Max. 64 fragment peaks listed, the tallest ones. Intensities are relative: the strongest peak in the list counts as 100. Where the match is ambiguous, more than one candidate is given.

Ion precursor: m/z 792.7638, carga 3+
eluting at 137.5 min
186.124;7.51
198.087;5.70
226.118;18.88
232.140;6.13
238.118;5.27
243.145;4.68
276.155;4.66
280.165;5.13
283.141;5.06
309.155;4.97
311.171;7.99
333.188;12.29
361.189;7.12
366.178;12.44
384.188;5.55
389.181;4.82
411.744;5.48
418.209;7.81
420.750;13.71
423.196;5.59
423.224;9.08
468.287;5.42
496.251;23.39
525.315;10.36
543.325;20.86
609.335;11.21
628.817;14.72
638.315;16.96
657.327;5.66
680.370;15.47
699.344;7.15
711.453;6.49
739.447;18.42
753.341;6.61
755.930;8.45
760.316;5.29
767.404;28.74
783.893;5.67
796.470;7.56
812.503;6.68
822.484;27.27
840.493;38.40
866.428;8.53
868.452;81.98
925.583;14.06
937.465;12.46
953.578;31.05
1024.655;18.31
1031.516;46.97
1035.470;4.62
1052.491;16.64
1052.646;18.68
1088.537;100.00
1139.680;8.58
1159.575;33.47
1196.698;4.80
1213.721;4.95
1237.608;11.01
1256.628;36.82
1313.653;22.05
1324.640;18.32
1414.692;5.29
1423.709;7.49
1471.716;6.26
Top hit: RLVSSPVTLVSGKDALDSQFEK
Match probability: 0.99
Mods: none
Matched intensity: 39%
Protein match: Chaperone protein HtpG (htpG, Q8KE61)
Species: Chlorobaculum tepidum
Order taken from the database: R1-S5, P6-V7, S18-Q19, E21-K22
Assignments: 276.155: y2, 411.744: b8-H2O++, 420.750: b8++, 423.224: y3, 468.287: b9-H2O++, 525.315: b5-H2O, 543.325: b5, 638.315: y5, 711.453: a7, 739.447: b7, 753.341: y6, 755.930: b15++, 812.503: a8, 822.484: b8-H2O, 840.493: b8, 866.428: y7, 925.583: a9, 937.465: y8, 953.578: b9, 1024.655: a10, 1035.470: y9-NH3, 1052.491: y9, 1052.646: b10, 1139.680: b11, 1196.698: b12, 1237.608: y11, 1324.640: y12, 1423.709: y13

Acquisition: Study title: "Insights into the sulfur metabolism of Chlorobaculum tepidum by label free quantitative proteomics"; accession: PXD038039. organism=Chlorobaculum tepidum TLS. The sample was digested using trypsin. Fragmentation was carried out by HCD.